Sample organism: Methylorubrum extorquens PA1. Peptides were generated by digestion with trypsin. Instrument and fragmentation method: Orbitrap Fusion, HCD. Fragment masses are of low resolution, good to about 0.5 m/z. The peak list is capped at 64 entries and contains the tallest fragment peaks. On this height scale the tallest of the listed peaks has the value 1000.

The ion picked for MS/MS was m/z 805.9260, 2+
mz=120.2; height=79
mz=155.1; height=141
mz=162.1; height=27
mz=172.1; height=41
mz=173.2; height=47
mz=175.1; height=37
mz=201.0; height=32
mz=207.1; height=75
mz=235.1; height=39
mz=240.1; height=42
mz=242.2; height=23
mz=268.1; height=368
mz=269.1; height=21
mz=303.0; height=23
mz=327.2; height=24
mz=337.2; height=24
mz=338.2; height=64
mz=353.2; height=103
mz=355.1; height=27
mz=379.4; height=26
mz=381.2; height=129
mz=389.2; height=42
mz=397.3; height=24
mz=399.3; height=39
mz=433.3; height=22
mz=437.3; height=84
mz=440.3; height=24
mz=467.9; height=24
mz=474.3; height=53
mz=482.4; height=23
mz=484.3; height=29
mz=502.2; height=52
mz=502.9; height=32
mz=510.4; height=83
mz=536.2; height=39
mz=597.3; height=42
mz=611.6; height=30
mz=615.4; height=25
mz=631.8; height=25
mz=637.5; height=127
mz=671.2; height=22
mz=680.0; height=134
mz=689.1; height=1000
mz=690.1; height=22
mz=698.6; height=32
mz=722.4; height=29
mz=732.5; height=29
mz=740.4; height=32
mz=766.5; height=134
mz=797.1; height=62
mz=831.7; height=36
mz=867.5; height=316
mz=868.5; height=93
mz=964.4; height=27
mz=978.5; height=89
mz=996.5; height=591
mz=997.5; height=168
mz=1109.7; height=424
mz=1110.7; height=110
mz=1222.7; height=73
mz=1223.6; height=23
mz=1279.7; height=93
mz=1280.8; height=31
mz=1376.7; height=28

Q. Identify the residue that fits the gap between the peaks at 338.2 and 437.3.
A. Gap: 99.1 | Match: valine (V) | Residue mass: 99.1

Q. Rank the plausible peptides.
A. FSPGLIETETVVYR, probability 0.99

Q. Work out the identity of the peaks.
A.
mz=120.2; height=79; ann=?
mz=155.1; height=141; ann=?
mz=162.1; height=27; ann=?
mz=172.1; height=41; ann=?
mz=173.2; height=47; ann=?
mz=175.1; height=37; ann=y1
mz=201.0; height=32; ann=?
mz=207.1; height=75; ann=a2
mz=235.1; height=39; ann=b2
mz=240.1; height=42; ann=?
mz=242.2; height=23; ann=?
mz=268.1; height=368; ann=?
mz=269.1; height=21; ann=?
mz=303.0; height=23; ann=?
mz=327.2; height=24; ann=?
mz=337.2; height=24; ann=?
mz=338.2; height=64; ann=y2
mz=353.2; height=103; ann=?
mz=355.1; height=27; ann=?
mz=379.4; height=26; ann=?
mz=381.2; height=129; ann=?
mz=389.2; height=42; ann=b4
mz=397.3; height=24; ann=?
mz=399.3; height=39; ann=?
mz=433.3; height=22; ann=?
mz=437.3; height=84; ann=y3
mz=440.3; height=24; ann=?
mz=467.9; height=24; ann=?
mz=474.3; height=53; ann=a5
mz=482.4; height=23; ann=?
mz=484.3; height=29; ann=b5-H2O
mz=502.2; height=52; ann=b5
mz=502.9; height=32; ann=?
mz=510.4; height=83; ann=?
mz=536.2; height=39; ann=y4
mz=597.3; height=42; ann=b6-H2O
mz=611.6; height=30; ann=?
mz=615.4; height=25; ann=b6
mz=631.8; height=25; ann=?
mz=637.5; height=127; ann=y5
mz=671.2; height=22; ann=?
mz=680.0; height=134; ann=y12-H2O++
mz=689.1; height=1000; ann=y12++
mz=690.1; height=22; ann=?
mz=698.6; height=32; ann=?
mz=722.4; height=29; ann=?
mz=732.5; height=29; ann=y13++
mz=740.4; height=32; ann=?
mz=766.5; height=134; ann=y6
mz=797.1; height=62; ann=precursor-H2O++
mz=831.7; height=36; ann=?
mz=867.5; height=316; ann=y7
mz=868.5; height=93; ann=y7 13C
mz=964.4; height=27; ann=?
mz=978.5; height=89; ann=y8-H2O
mz=996.5; height=591; ann=y8
mz=997.5; height=168; ann=y8 13C
mz=1109.7; height=424; ann=y9
mz=1110.7; height=110; ann=y9 13C
mz=1222.7; height=73; ann=y10
mz=1223.6; height=23; ann=y10 13C
mz=1279.7; height=93; ann=y11
mz=1280.8; height=31; ann=y11 13C
mz=1376.7; height=28; ann=?

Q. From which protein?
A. Fructose-1,6-bisphosphatase (glpX, A0A1S1NZH6), residues 297 to 310.